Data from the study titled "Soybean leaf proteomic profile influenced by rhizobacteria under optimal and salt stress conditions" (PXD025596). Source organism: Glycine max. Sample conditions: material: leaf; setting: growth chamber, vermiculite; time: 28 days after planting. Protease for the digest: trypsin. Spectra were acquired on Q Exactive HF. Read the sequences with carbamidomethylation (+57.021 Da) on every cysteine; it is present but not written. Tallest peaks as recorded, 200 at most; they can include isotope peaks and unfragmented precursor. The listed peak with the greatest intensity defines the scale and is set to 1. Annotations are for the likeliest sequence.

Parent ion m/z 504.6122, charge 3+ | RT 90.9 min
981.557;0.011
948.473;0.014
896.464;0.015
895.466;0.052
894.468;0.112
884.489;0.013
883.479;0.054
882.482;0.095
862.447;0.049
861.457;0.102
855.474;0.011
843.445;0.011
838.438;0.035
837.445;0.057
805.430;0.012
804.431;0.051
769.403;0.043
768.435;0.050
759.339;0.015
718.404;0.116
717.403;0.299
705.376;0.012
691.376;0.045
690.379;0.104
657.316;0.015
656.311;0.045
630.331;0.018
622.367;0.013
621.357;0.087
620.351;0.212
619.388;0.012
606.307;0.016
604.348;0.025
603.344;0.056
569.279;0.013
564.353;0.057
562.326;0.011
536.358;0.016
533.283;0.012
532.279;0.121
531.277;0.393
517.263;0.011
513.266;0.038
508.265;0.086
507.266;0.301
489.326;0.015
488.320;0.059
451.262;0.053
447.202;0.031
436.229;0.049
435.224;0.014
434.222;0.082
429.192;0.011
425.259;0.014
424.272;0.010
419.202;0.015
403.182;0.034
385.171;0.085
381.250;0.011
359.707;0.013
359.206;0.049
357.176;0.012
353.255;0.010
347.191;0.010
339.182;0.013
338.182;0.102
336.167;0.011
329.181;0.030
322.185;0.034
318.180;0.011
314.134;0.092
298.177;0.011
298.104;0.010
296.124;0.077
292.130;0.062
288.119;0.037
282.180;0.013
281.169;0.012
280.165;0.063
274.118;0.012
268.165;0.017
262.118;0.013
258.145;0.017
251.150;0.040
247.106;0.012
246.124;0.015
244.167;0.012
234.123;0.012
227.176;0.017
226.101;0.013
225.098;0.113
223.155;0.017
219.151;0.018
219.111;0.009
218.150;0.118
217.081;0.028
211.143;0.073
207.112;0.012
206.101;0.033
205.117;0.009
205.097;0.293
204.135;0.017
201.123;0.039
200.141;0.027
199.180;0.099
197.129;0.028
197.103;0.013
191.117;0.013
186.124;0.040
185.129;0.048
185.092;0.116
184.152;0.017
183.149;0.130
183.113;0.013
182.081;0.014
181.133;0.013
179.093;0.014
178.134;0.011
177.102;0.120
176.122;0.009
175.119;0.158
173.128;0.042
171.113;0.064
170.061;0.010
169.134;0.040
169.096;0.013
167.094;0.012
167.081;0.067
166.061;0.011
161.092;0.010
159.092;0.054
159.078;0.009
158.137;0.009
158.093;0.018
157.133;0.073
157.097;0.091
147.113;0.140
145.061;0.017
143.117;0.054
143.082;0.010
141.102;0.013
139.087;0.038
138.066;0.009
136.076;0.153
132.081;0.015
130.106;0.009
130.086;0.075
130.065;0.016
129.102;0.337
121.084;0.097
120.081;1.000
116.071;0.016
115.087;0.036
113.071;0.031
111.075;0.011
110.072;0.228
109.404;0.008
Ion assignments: imm F (120.081); y5 (531.277); y1-H2O (129.102); imm H (110.072); y1 (147.113); y5 iso1 (532.279); y2 (218.150); int(LSH) (338.182); a2 (199.180); imm F iso1 (121.084); b8 (882.482); int(PSE) (314.134); int(PSEA) (385.171); y4 (434.222); int(PSE-H2O) (296.124); y1-NH3 (130.086); b5 (564.353); b8 iso1 (883.479); b4 (451.262); b7 (768.435); y2-NH3 (201.123); y5-H2O (513.266); int(SEA) (288.119); y3-H2O (329.181); y2-H2O (200.141); y2 iso1 (219.151); b2 (227.176); a5 (536.358); y4 iso1 (435.224); y9 (948.473); b8 iso2 (884.489); y5 iso2 (533.283); imm H iso1 (111.075); b9 (981.557); int(LGF) (318.180); y3 (347.191); y1-H2O iso1 (130.106)
Top candidate: LLSHLGFNVPSEAK (confidence 99%)
Mods: none
Calculated mass: 1510.8144 Da
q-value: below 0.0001
Observed mass: 1510.815 Da
Stretches of unproven order: S3-H4, G6-F7